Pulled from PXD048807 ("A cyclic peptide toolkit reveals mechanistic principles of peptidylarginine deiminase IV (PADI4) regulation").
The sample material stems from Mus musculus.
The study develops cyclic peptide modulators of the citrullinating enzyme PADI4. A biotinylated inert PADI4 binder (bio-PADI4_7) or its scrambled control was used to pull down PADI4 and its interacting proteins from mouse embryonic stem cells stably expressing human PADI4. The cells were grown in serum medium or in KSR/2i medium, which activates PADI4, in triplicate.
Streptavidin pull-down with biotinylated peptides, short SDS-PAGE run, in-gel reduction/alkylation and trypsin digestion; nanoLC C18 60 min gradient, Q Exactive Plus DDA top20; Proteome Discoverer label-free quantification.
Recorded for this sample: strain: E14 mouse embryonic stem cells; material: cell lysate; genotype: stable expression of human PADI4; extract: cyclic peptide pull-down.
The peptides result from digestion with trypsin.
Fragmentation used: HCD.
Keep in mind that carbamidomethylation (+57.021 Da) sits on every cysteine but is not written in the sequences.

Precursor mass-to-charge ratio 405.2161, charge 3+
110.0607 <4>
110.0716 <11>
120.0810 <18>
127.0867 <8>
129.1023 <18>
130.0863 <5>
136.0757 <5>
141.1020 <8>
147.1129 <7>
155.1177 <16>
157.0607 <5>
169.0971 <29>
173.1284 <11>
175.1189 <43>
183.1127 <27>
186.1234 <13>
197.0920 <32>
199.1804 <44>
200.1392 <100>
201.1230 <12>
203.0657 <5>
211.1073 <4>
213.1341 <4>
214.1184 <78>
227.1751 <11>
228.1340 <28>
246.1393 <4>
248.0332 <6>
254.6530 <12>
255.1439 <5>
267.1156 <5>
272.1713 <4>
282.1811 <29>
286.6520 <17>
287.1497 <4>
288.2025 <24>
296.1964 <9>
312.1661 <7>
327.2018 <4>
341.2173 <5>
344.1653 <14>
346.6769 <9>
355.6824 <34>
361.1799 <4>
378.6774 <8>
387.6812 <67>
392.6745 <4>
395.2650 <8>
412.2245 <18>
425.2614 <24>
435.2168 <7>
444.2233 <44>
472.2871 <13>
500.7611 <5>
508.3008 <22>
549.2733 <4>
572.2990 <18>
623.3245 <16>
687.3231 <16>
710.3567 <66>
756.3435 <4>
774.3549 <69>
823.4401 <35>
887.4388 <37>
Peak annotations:
175.1189	y1
288.2025	y2
425.2614	y3
213.1341	y3++
572.2990	y4
286.6520	y4++
687.3231	y5
344.1653	y5++
774.3549	y6
387.6812	y6++
887.4388	y7
444.2233	y7++
500.7611	y8++
214.1184	b2
327.2018	b3
508.3008	y4-CH4SO
254.6530	y4-CH4SO++
623.3245	y5-CH4SO
312.1661	y5-CH4SO++
710.3567	y6-CH4SO
756.3435	y6-H2O
355.6824	y6-CH4SO++
378.6774	y6-H2O++
823.4401	y7-CH4SO
412.2245	y7-CH4SO++
435.2168	y7-H2O++
549.2733	y9-NH3++
197.0920	b2-NH3
186.1234	a2
173.1284	internal-LS-CO
183.1127	internal-LS-H2O
199.1804	internal-IL-CO
200.1392	internal-NI-CO
201.1230	internal-LS
203.0657	internal-SD
227.1751	internal-IL
228.1340	internal-NI
341.2173	internal-NIL
110.0716	imm H
Proposed peptide: VNILSDM(ox)HLR
Conf.: confident
Mods: oxidation on M7; Formula: C51H88N16O16S; Theoretical neutral mass: 1212.6285 Da; Mass error: -1.7 ppm; Bonds covered: 8 of 9; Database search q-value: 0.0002; Protein: RNA-binding protein FXR1 (Fxr1, Q61584); Organism: Mus musculus; Neutral mass: 1212.626 Da